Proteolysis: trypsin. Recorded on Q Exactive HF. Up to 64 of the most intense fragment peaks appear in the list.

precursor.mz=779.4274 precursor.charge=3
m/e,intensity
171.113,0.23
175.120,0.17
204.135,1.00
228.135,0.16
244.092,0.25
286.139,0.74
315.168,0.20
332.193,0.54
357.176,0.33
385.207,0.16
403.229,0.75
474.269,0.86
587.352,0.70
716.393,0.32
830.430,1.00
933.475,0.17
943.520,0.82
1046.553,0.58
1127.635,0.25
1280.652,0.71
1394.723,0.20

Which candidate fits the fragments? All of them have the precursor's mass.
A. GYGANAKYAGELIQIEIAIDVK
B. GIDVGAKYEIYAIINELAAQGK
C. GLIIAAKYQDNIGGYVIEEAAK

B.

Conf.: 0.90
Ion assignments:
m/z 204.135: y2
m/z 332.193: y3
m/z 403.229: y4
m/z 474.269: y5
m/z 587.352: y6
m/z 716.393: y7
m/z 830.430: y8
m/z 943.520: y9
m/z 1127.635: y11
m/z 171.113: b2
m/z 286.139: b3
m/z 385.207: b4
m/z 933.475: b9
m/z 1046.553: b10
m/z 1280.652: b12
m/z 315.168: y3-NH3
m/z 228.135: int IN
m/z 244.092: int NE
m/z 357.176: int INE